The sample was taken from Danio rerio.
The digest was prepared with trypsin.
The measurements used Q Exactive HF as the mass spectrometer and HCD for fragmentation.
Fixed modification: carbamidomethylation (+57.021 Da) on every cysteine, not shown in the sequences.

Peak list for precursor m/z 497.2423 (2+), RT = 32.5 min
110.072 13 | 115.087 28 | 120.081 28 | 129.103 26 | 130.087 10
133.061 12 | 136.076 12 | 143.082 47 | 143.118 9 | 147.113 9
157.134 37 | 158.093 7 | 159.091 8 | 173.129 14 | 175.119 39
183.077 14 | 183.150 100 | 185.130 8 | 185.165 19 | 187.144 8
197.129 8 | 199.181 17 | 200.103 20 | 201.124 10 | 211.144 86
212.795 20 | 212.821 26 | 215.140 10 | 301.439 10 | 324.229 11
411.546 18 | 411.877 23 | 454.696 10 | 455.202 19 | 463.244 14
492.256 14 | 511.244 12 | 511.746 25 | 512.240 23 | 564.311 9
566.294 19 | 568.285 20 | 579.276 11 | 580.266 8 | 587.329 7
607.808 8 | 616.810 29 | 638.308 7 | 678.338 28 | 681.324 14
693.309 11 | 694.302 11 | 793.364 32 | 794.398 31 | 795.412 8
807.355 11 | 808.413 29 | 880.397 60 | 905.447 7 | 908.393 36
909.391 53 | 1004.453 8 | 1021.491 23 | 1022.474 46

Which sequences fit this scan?
ISDWYGPR (0.99)

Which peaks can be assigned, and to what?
{"175.119": "y1", "492.256": "y4", "678.338": "y5", "793.364": "y6", "880.397": "y7", "201.124": "b2", "158.093": "y1-NH3", "173.129": "a2", "136.076": "Y immonium", "159.091": "W immonium"}

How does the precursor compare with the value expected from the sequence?
The error is -1.5 ppm, given a calculated m/z of 497.2431.

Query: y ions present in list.
y1, y4, y5, y6 and y7.

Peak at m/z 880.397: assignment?
The identity of the m/z 880.397 peak is y7: the last 7 residues (SDWYGPR), charge 1+.